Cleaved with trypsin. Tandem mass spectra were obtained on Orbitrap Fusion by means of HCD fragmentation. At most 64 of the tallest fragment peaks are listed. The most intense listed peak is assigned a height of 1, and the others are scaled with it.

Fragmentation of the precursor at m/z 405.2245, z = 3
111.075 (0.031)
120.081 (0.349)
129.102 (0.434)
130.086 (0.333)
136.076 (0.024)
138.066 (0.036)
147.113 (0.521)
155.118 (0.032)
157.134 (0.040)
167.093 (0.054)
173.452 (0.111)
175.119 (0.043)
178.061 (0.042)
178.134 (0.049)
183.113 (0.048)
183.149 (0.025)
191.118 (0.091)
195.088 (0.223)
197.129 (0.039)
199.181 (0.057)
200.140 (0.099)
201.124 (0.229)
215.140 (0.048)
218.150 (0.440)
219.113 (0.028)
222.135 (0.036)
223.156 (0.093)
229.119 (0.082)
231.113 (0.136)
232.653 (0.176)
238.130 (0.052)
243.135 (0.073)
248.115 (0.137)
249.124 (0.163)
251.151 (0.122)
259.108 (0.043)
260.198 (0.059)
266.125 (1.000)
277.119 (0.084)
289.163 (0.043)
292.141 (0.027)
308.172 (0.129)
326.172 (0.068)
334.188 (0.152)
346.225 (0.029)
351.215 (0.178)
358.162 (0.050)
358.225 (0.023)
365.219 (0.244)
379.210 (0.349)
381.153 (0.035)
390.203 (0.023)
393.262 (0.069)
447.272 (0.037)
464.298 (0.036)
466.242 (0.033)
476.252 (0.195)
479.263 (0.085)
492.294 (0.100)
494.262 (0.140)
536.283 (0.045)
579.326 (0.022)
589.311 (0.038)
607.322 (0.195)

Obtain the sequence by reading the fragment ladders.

Precursor (3+) at m/z 405.2245: neutral mass 1212.652 Da.

y fragments, read from the C-terminus, starting with one water and one proton (19.018):
y1 147.113: +128.095 = K
y2 218.150: +71.037 = A
y3 365.219: +147.069 = F
y4 494.262: +129.043 = E
Final y -> MH+: 719.40 = a gap that this step does not resolve

b series, read from the N-terminus, beginning at a proton (1.007):
b ion 266.125: +265.118 = tentatively H + Q, order unknown
b ion 379.210: +113.085 = L/I
b ion 492.294: +113.084 = L/I
b ion 607.322: +115.028 = D

b 607.322 plus y 494.262 differs from the neutral mass plus two protons by 113.08 = L/I

That gives [gap 265.118]LLDLEFAK; these steps do not settle the rest. Read L as L or I.

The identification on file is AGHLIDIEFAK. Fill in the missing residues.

265.118 = AGH (calculated 265.117)
Calculated mass 1212.650 Da; observed 1212.652 Da.

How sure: near certain, 99%
Interpreted peaks:
| m/z | ion |
|---|---|
| 120.08 | immonium F |
| 129.10 | y1-H2O |
| 130.09 | y1-NH3 |
| 147.11 | y1 |
| 167.09 | GH-CO internal |
| 183.11 | y3²⁺ |
| 191.12 | FA-CO internal |
| 195.09 | GH internal |
| 200.14 | y2-H2O |
| 201.12 | y2-NH3 |
| 215.14 | IE-CO internal |
| 218.15 | y2 |
| 219.11 | FA internal |
| 223.16 | HL-CO internal |
| 229.12 | ID internal |
| 238.13 | a3 |
| 243.14 | IE internal |
| 248.12 | b3-H2O |
| 249.12 | EF-CO internal |
| 251.15 | HL internal |
| 259.11 | EF-H2O internal |
| 266.13 | b3 |
| 277.12 | EF internal |
| 308.17 | GHL internal |
| 351.22 | a4 |
| 358.16 | DIE internal |
| 365.22 | y3 |
| 379.21 | b4 |
| 390.20 | IEF internal |
| 464.30 | a5 |
| 476.25 | y4-H2O |
| 479.26 | HLID internal |
| 492.29 | b5 |
| 494.26 | y4 |
| 579.33 | a6 |
| 589.31 | b6-H2O |
| 607.32 | b6 |